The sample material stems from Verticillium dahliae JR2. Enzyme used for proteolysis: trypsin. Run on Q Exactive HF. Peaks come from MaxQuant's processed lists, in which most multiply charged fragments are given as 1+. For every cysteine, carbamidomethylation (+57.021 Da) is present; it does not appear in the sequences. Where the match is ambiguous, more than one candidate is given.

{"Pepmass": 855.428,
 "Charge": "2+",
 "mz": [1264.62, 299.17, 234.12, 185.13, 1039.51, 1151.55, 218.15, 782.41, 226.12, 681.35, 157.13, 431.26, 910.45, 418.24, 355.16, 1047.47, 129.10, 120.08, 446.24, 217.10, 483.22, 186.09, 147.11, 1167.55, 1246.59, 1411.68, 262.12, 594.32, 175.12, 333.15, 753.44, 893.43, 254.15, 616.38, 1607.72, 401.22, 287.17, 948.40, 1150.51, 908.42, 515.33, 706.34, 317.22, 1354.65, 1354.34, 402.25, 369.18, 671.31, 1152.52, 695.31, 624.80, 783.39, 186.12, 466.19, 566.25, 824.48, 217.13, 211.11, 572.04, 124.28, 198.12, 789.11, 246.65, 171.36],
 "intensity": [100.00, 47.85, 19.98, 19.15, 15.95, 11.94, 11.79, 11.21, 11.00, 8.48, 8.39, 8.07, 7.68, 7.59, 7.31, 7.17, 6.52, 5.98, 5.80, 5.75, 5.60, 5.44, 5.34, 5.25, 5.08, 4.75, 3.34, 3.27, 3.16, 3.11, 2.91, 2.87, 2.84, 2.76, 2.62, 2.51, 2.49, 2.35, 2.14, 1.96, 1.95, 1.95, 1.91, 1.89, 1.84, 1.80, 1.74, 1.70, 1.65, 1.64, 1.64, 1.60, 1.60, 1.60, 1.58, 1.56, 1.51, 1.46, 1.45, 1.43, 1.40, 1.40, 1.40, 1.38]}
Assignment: IANFPQEQTSYNVAK (prob. 99%)
Mods: none; Chemical formula: C76H116N20O25; Calculated monoisotopic mass: 1708.8420 Da; Matched intensity: 81%; Bonds covered: 13 of 14; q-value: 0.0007; Protein match: L-xylulose reductase (BJF96_g3324, A0A2J8C9H0); Position in protein: 163-177; Measured neutral mass: 1708.841 Da; Specificity: one end was not made by the enzyme
Interpreted peaks: 120.08 is F immonium | 129.10 is y1-H2O | 147.11 is y1 | 157.13 is a2 | 185.13 is b2 | 186.09 is internal AN | 198.12 is internal PQ-CO | 218.15 is y2 | 226.12 is internal PQ | 234.12 is internal NF-CO | 262.12 is internal NF | 299.17 is b3 | 317.22 is y3 | 333.15 is internal ANF | 355.16 is internal PQE | 418.24 is a4 | 431.26 is y4 | 446.24 is b4 | 466.19 is internal TSYN | 483.22 is internal PQEQ | 594.32 is y5 | 681.35 is y6 | 706.34 is y12 2+ | 782.41 is y7 | 893.43 is y8-NH3 | 910.45 is y8 | 1039.51 is y9 | 1167.55 is y10 | 1246.59 is y11-H2O | 1264.62 is y11 | 1411.68 is y12